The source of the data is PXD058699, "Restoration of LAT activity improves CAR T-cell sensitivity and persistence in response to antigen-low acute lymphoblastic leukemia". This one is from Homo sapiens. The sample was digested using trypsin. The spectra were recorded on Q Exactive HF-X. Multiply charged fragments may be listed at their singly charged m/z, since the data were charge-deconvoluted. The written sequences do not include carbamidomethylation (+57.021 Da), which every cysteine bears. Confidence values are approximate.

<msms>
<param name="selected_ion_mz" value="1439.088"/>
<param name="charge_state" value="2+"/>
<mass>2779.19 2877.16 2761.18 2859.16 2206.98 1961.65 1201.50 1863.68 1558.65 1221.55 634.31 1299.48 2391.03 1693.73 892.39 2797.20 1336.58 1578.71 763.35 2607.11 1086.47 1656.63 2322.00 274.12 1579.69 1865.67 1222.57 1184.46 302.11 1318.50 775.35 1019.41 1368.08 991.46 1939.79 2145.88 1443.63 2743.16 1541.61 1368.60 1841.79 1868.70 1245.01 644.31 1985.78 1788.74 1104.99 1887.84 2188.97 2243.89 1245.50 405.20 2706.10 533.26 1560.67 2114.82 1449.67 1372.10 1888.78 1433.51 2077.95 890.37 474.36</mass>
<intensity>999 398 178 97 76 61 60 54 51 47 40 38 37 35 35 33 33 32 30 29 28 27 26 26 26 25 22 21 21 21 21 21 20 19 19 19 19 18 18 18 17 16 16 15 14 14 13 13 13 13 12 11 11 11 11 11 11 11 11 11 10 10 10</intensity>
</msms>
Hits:
1. TATDS(+79.97)DERIDDEIDTEVEETQEEK, probability 0.75
2. TAT(+79.97)DSDERIDDEIDTEVEETQEEK, probability 0.15
3. T(+79.97)ATDSDERIDDEIDTEVEETQEEK, probability 0.05
Localization is not certain.
From protein: Zinc finger CCCH domain-containing protein 8 (ZC3H8, Q8N5P1)
Taxon: Homo sapiens
Measured neutral mass: 2876.161 Da
Peak assignments, assuming the first: 405.20 (y3), 533.26 (y4), 634.31 (y5), 763.35 (y6), 892.39 (y7), 991.46 (y8), 1221.55 (y10), 1336.58 (y11), 1449.67 (y12), 1578.71 (y13), 1693.73 (y14), 2077.95 (y17), 2206.98 (y18), 2322.00 (y19), 1245.01 (y20^2), 1184.46 (b10), 1299.48 (b11), 1541.61 (b13), 1656.63 (b14), 1985.78 (b17), 2114.82 (b18), 2243.89 (b19), 1560.67 (y13-18), 2188.97 (y18-18), 2391.03 (y20-98), 2607.11 (y22-98), 1086.47 (b10-98), 1201.50 (b11-98), 1443.63 (b13-98), 1558.65 (b14-98), 1788.74 (b16-98), 1868.70 (b16-18), 1887.84 (b17-98), 2145.88 (b19-98), 2877.16 (precursor)